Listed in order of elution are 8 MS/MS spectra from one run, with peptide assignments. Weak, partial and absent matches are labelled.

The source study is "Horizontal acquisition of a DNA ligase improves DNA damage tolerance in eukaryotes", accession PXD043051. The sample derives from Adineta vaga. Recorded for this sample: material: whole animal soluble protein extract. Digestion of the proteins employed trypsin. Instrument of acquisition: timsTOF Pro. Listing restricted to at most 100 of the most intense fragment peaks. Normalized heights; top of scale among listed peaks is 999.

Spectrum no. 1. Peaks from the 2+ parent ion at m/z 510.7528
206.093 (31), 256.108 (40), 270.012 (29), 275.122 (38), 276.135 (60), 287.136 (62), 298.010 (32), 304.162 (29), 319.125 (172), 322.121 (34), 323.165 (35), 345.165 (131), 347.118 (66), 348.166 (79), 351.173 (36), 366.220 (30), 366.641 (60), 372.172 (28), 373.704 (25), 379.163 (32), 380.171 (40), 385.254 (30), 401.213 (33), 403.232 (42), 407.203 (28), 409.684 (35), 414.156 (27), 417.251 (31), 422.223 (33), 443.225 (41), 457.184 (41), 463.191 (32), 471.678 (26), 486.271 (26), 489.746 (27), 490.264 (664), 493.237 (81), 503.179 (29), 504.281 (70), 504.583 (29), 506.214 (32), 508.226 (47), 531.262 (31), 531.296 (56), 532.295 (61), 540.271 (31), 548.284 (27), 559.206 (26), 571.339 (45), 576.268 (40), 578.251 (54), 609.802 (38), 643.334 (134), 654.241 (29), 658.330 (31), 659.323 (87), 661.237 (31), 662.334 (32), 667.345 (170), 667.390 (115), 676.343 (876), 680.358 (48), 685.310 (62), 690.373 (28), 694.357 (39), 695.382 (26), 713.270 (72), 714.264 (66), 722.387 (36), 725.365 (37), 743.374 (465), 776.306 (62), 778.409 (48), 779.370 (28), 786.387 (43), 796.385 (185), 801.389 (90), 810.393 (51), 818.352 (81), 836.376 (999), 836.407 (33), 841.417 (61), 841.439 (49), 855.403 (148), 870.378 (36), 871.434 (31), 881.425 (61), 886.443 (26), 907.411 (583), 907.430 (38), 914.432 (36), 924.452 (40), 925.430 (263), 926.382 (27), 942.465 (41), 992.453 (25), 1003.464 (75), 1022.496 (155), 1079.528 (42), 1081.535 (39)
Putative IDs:
1. LAC[Carbamidomethyl]WSVER (confidence 99%)
Modified residues: carbamidomethylation on C3
Error: +5.1 ppm
Cleavages seen: 6 of 7
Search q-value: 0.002
Ion assignments:
304.162  y2
403.232  y3
490.264  y4
676.343  y5
836.376  y6
907.411  y7
287.136  y2-NH3
658.330  y5-H2O
659.323  y5-NH3
409.684  y6-H2O^2
319.125  internal-C[Carbamidomethyl]W-CO
347.118  internal-C[Carbamidomethyl]W

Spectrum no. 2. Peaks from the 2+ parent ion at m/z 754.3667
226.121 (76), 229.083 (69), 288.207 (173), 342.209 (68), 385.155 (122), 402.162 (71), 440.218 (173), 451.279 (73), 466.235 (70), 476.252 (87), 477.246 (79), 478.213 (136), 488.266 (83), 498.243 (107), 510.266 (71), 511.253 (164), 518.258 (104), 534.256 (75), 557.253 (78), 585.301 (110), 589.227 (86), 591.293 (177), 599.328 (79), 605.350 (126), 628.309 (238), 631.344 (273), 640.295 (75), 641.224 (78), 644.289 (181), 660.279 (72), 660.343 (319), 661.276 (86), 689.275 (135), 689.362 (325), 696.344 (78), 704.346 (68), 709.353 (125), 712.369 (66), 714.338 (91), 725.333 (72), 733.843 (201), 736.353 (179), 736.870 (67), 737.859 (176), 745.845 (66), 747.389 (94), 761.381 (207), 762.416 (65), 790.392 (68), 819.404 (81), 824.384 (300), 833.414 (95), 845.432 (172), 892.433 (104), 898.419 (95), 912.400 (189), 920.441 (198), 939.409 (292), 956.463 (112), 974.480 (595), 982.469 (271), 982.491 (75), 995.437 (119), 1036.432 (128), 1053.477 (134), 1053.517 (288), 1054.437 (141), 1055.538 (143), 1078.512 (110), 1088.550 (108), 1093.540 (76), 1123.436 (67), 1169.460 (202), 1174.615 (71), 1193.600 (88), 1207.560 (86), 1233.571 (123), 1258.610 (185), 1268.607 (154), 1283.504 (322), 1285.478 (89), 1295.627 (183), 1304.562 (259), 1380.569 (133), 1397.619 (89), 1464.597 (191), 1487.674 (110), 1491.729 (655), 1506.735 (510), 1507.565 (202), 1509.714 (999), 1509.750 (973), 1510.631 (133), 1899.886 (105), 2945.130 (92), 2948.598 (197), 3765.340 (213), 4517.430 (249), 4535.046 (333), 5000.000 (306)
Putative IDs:
1. TMTSIEVDINQEK (confidence 85%)
Modified residues: none
Error: -3.1 ppm
Cleavages seen: 5 of 12
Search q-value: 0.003
Ion assignments:
518.258  y4
631.344  y5
845.432  y7
974.480  y8
1174.615  y10
534.256  b5
956.463  y8-H2O
1258.610  y11-NH3
745.845  p-NH3^2

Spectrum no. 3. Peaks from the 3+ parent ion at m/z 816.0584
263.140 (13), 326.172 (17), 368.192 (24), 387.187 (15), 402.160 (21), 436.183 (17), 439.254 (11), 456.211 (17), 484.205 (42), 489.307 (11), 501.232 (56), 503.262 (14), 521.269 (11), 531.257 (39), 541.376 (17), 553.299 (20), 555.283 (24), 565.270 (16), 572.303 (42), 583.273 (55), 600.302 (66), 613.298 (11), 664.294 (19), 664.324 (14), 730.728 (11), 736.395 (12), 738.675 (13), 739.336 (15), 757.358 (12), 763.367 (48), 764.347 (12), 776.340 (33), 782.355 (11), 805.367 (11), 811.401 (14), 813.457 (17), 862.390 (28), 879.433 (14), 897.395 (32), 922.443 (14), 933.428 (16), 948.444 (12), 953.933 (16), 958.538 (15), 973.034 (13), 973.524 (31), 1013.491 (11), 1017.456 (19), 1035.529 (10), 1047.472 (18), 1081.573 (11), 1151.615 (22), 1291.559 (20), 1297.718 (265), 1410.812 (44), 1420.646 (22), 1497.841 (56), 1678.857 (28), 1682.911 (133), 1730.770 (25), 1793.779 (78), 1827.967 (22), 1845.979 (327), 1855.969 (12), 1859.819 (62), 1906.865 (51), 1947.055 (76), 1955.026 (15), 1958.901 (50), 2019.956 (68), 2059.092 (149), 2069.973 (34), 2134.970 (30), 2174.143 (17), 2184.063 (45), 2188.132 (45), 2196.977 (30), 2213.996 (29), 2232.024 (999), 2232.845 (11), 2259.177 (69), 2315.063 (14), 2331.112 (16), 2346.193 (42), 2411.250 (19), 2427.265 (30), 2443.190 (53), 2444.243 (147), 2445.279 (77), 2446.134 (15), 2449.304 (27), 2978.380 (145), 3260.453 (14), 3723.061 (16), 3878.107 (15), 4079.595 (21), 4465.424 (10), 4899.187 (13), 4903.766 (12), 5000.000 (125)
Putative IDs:
1. TLPDLLNQMQASGNANDDKSGEK (confidence 85%)
Modified residues: none
Error: +3.8 ppm
Cleavages seen: 7 of 22
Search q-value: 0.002
Ion assignments:
1420.646  y14
776.340  y15^2
1793.779  y17
897.395  y17^2
1906.865  y18
953.933  y18^2
2019.956  y19
2134.970  y20
2232.024  y21
2213.996  y21-H2O
326.172  internal-LPD
439.254  internal-LPDL
553.299  internal-PDLLN
Probable co-eluting peptide: VSAENLYGQSVPLEC[Carbamidomethyl]EKPIIAK, 3+, precursor 815.76. Ions: b4 387.187, b5 501.232, y5 541.376, y8 958.538, y11 1297.718, y18 2059.092, y19 2188.132, y20 2259.177

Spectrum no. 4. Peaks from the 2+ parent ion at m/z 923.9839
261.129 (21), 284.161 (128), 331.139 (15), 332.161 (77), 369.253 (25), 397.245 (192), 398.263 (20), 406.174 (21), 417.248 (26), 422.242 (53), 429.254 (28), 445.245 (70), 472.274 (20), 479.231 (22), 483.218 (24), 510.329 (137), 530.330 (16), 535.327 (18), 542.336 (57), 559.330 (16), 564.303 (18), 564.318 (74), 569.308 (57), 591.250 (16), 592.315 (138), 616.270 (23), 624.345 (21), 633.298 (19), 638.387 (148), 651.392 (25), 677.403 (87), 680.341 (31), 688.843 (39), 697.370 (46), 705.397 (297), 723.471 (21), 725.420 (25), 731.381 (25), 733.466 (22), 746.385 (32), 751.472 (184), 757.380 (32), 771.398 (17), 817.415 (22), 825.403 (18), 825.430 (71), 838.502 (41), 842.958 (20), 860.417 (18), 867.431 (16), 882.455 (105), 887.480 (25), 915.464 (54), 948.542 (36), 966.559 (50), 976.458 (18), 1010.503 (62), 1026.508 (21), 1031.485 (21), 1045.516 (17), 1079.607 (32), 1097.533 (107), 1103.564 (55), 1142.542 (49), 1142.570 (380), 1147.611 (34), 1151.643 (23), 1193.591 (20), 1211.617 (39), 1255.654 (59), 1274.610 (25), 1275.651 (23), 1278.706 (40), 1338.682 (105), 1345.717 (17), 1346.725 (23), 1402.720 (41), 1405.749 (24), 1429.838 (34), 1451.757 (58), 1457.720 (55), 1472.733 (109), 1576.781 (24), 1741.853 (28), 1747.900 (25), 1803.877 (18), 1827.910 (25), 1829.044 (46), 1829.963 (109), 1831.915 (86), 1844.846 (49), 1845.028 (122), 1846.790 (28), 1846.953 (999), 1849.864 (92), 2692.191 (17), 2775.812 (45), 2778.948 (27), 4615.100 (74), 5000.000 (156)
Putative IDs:
1. YPAIFIPGNGGSQIWAR (confidence 90%)
Modified residues: none
Error: +0.3 ppm
Cleavages seen: 5 of 16
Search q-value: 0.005
Ion assignments:
1045.516  y10
1142.570  y11
1255.654  y12
1402.720  y13
332.161  b3
445.245  b4
592.315  b5
705.397  b6
417.248  a4
564.318  a5
677.403  a6
915.464  p-NH3^2
1846.953  p
Probable co-eluting peptide: SPVIIQISQGGAQFFAGK, 2+, precursor 924.49. Ions: b3 284.161, b4 397.245, y4 422.242, b5 510.329, y5 569.308, b6 638.387, y6 697.370, b7 751.472, y8 825.430, b8 838.502, b9 966.559, y10 1010.503, y11 1097.533, b12 1151.643, y13 1338.682, y14 1451.757

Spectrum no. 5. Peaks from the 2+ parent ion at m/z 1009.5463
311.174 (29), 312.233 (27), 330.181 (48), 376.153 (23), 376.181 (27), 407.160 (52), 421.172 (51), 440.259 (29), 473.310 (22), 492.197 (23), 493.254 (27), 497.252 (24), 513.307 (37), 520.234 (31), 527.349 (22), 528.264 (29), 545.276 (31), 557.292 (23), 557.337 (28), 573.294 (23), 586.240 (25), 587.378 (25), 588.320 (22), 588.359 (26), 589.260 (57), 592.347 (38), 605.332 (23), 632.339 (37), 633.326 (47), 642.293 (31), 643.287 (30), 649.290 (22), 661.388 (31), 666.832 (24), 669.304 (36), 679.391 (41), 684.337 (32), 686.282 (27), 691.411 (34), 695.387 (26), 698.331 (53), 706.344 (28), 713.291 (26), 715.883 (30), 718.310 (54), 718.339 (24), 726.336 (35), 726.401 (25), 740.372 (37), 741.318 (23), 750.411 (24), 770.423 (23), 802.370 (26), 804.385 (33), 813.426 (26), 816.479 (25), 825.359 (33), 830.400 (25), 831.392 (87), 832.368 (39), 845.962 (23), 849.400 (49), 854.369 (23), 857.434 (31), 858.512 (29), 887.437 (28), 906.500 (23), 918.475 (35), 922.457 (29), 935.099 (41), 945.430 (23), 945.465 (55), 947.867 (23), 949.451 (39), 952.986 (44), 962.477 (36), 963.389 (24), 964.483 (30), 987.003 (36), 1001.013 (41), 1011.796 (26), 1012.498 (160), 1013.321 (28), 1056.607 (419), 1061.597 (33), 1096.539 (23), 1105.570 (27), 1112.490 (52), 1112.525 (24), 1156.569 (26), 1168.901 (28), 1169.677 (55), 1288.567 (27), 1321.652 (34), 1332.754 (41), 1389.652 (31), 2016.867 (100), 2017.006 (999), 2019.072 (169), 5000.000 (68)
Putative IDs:
1. ISELENYLPTLIQTDLR (confidence 90%)
Modified residues: none
Error: +2.4 ppm
Cleavages seen: 6 of 16
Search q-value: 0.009
Ion assignments:
632.339  y5
858.512  y7
1056.607  y9
1169.677  y10
1332.754  y11
952.986  y16^2
849.400  b7
962.477  b8
669.304  b6-NH3
831.392  b7-H2O
832.368  b7-NH3
945.465  b8-NH3
1001.013  p-NH3^2

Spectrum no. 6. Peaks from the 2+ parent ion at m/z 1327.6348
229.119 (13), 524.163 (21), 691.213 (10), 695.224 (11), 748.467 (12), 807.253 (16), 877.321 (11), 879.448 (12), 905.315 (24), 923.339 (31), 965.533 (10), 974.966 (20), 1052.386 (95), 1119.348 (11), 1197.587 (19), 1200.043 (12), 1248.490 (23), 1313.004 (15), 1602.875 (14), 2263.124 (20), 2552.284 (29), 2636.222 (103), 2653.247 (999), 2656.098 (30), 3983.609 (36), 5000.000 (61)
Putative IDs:
1. C[Carbamidomethyl]TMMNGEVQPVNETDSIIEFVIK (confidence 60%)
Ion assignments:
748.467  y6
524.163  b4
695.224  b6
923.339  b8
807.253  b7-NH3
905.315  b8-H2O

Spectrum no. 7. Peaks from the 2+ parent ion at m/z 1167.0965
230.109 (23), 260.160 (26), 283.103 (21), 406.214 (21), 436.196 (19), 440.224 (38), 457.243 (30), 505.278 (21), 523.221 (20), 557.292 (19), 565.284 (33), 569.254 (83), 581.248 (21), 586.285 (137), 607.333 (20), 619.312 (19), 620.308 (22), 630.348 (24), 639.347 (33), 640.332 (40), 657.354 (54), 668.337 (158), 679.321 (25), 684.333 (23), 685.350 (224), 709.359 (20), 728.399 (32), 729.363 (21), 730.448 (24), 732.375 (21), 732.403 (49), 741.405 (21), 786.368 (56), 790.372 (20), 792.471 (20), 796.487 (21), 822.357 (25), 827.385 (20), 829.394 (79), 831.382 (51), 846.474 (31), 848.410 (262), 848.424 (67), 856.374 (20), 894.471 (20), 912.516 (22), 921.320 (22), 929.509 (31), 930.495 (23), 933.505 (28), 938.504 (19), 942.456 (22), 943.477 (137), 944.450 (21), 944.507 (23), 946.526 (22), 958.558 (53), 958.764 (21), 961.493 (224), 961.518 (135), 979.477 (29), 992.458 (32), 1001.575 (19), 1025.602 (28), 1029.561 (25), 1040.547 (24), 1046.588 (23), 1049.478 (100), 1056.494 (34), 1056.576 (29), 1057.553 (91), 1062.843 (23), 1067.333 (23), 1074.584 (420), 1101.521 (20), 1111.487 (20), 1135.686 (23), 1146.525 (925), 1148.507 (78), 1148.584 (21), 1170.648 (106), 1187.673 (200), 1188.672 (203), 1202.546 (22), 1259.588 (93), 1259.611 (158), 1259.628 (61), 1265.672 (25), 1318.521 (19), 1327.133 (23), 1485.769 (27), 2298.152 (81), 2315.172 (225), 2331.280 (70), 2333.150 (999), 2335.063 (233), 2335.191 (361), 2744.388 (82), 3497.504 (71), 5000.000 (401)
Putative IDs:
1. KTNIEVYLLIPGYTYTGMTR (confidence 30%)
Ion assignments:
565.284  y5
829.394  y7
992.458  y8
1049.478  y9
1146.525  y10
1259.611  y11
1485.769  y13
961.518  b8
944.507  b8-NH3

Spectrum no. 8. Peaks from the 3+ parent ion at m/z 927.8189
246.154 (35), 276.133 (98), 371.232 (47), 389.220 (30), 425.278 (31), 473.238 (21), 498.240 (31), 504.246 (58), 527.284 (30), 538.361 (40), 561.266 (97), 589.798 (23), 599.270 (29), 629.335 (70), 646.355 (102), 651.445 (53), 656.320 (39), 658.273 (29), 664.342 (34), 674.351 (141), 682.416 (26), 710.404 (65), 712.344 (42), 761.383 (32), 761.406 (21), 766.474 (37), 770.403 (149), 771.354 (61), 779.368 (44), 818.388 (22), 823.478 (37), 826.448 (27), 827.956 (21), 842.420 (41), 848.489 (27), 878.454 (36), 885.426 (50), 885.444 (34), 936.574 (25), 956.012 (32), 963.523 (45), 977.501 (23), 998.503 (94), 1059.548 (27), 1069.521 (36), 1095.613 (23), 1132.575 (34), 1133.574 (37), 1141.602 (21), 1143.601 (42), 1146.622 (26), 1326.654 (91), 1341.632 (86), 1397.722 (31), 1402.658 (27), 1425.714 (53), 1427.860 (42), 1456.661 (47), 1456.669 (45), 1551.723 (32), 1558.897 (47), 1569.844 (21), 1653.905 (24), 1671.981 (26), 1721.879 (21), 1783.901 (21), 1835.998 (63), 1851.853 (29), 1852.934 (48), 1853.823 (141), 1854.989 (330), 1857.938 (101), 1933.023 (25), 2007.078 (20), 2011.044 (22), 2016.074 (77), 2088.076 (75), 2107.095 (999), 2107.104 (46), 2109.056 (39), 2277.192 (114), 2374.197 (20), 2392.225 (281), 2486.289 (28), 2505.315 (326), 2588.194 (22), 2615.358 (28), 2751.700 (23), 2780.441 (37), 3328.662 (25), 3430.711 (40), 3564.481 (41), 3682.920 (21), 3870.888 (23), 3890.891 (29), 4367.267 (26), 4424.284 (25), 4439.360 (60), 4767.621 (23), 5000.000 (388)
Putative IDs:
1. FLFRPSLTSYDVIIMLDPLQC[Carbamidomethyl]PR (confidence 55%)
Ion assignments:
770.403  y6
885.426  y7
998.503  y8
1569.844  y13
2374.197  y20
664.342  b11^2
656.320  y5-NH3
761.406  b13-H2O^2